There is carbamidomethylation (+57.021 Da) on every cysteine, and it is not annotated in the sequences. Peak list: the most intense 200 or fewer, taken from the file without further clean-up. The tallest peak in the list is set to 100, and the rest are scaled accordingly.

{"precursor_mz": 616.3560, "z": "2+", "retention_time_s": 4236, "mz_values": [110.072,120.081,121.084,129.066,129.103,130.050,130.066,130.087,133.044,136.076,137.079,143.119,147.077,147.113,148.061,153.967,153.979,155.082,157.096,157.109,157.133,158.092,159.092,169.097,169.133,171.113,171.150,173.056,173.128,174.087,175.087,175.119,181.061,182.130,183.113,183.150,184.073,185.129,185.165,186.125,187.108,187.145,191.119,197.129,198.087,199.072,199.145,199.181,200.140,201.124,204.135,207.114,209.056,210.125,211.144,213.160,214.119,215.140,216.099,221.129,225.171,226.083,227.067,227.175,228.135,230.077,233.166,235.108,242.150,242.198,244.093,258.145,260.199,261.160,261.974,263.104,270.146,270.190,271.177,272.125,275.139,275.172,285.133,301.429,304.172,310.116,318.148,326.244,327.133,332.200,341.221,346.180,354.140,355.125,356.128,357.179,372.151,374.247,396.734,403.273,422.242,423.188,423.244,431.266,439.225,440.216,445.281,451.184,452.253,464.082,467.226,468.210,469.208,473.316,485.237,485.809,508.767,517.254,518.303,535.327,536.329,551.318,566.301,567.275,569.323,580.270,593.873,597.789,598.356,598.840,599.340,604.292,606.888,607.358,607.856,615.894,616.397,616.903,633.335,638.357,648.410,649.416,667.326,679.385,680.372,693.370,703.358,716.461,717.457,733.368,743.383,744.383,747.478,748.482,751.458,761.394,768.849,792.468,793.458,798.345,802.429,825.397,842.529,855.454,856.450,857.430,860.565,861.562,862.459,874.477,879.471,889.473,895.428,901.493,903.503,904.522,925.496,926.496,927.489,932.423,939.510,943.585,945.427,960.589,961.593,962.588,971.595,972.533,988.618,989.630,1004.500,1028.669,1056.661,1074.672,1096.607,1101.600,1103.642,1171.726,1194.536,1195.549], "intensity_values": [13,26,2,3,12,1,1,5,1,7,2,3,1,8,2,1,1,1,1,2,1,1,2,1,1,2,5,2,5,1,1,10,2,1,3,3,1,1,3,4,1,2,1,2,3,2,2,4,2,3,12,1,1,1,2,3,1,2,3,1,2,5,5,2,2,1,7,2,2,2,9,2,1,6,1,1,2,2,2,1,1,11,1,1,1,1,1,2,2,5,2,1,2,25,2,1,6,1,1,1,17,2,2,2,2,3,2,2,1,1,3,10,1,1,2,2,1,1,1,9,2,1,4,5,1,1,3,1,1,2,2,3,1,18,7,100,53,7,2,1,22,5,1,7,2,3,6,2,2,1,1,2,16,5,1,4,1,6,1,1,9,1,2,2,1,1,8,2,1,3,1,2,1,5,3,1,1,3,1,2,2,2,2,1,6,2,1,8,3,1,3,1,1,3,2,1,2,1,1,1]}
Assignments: 147.11 = y1 +K, 204.14 = y2 +G, 275.17 = y3 +A, 422.24 = y4 +F, 535.33 = y5 +I, 648.41 = y6 +L, 747.48 = y7 +V, 374.25 = y7(2+), 860.57 = y8 +L, 988.62 = y9 +Q, 1103.64 = y10 +D, 244.09 = b2 +QD, 372.15 = b3 +Q, 485.24 = b4 +L, 129.10 = y1-H2O, 130.09 = y1-NH3, 186.13 = y2-H2O, 187.11 = y2-NH3, 258.15 = y3-NH3, 518.30 = y5-NH3, 971.60 = y9-NH3, 226.08 = b2-H2O, 227.07 = b2-NH3, 354.14 = b3-H2O, 355.13 = b3-NH3, 467.23 = b4-H2O, 468.21 = b4-NH3, 566.30 = b5-H2O, 567.28 = b5-NH3, 679.39 = b6-H2O, 680.37 = b6-NH3, 792.47 = b7-H2O, 793.46 = b7-NH3, 216.10 = a2, 607.36 = precursor-H2O(2+), 129.07 = int(AG), 185.17 = int(LV-CO), 199.18 = int(LI-CO), 213.16 = int(LV), 227.18 = int(LI), 233.17 = int(IF-CO), 242.15 = int(QL), 261.16 = int(IF), 326.24 = int(LVL), 332.20 = int(IFA), 341.22 = int(QLV), 357.18 = int(DQL), 445.28 = int(LIFA), 473.32 = int(VLIF), 120.08 = imm(F), 121.08 = imm(F) 13C, 356.13 = b3-NH3 13C, 423.24 = y4 13C, 536.33 = y5 13C, 607.86 = precursor-H2O(2+) 13C, 649.42 = y6 13C, 748.48 = y7 13C, 861.56 = y8 13C
Peptide call: QDQLVLIFAGK
Match probability: 99%
Calculated mass: 1230.6972 Da | Precursor mass error: +0.2 ppm | Matched intensity: 44% | Bond coverage: 10 of 10 | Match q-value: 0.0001 | From protein: Ubiquilin-4 (ubqln4, Q4G000) | Protein positions: 62-72 | Precursor neutral mass: 1230.697 Da | Residues the ladder does not order: none

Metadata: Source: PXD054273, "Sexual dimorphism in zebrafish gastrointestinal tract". Sample: Danio rerio. Conditions of this sample: material: gastrointestinal tract. Proteolysis: trypsin. Acquired on Q Exactive HF with HCD.